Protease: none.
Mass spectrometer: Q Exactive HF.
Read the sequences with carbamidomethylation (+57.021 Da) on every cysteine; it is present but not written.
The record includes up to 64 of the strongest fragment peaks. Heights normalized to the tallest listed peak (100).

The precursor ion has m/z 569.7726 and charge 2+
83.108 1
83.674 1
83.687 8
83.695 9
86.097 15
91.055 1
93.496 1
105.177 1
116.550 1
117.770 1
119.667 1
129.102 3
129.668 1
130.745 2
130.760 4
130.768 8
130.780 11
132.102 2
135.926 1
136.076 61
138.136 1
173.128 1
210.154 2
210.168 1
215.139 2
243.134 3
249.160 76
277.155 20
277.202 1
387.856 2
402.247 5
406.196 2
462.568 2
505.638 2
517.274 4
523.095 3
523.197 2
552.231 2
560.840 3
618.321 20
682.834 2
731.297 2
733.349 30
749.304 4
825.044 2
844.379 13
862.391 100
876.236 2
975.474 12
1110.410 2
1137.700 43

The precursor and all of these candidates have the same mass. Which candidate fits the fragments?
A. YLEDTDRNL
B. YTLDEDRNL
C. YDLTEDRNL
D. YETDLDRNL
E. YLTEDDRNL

A, YLEDTDRNL.

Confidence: 99%
Matched peaks: 132.102 y1; 402.247 y3; 517.274 y4; 618.321 y5; 733.349 y6; 862.391 y7; 975.474 y8; 277.155 b2; 406.196 b3; 844.379 y7-H2O; 249.160 a2; 215.139 int. LE-CO; 243.134 int. LE; 86.097 Imm-L/I; 136.076 Imm-Y